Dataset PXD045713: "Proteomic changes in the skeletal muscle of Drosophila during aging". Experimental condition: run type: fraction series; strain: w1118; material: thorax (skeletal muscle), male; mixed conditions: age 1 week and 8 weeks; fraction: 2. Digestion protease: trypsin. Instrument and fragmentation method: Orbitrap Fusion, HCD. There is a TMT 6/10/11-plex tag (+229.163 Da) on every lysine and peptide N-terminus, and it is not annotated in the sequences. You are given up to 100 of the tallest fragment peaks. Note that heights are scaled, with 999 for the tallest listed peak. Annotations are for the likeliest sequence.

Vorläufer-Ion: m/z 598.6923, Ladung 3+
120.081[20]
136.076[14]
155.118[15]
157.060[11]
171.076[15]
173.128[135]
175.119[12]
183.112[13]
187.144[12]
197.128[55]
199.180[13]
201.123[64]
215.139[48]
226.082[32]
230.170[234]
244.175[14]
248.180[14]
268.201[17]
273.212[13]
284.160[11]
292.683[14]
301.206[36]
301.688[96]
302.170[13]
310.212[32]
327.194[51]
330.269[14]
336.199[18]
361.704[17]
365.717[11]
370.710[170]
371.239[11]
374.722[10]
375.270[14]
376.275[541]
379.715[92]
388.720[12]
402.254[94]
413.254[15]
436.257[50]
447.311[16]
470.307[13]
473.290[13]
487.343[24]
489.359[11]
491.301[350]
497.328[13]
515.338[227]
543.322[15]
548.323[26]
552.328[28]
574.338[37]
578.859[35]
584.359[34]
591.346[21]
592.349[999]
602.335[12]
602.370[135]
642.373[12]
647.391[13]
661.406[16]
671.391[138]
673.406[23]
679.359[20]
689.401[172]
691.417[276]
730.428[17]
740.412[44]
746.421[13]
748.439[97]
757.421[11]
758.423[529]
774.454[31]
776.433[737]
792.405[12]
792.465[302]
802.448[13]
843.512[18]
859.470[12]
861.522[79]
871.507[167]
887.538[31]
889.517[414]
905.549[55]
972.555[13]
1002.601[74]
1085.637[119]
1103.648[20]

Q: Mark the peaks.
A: 173.128: int. IS-CO, 183.112: int. IS-H2O, 187.144: int. TI-CO, 197.128: int. TI-H2O, 201.123: int. IS, 215.139: int. TI, 230.170: whole tag, 273.212: a1, 284.160: int. TIS-H2O, 301.206: b1, 302.170: int. TIS, 376.275: y1, 402.254: b2, 473.290: y2-H2O, 487.343: a3, 491.301: y2, 497.328: b3-H2O, 515.338: b3, 574.338: y3-H2O, 584.359: b4-H2O, 592.349: y3, 602.370: b4, 661.406: a5, 671.391: b5-H2O, 673.406: y4-H2O, 689.401: b5, 691.417: y4, 748.439: a6, 758.423: b6-H2O, 774.454: y5-H2O, 776.433: b6, 792.465: y5, 861.522: a7, 871.507: b7-H2O, 887.538: y6-H2O, 889.517: b7, 905.549: y6, 1002.601: b8, 1085.637: b9-H2O, 1103.648: b9

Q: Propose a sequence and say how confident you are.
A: ATISSSLLTVTDK
Certainty: 99%

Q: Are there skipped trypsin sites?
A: No.

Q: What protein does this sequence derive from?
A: Fife, isoform D (Fife, M9PE32), residues 45 to 57; it is shared, with other genes numbering 1.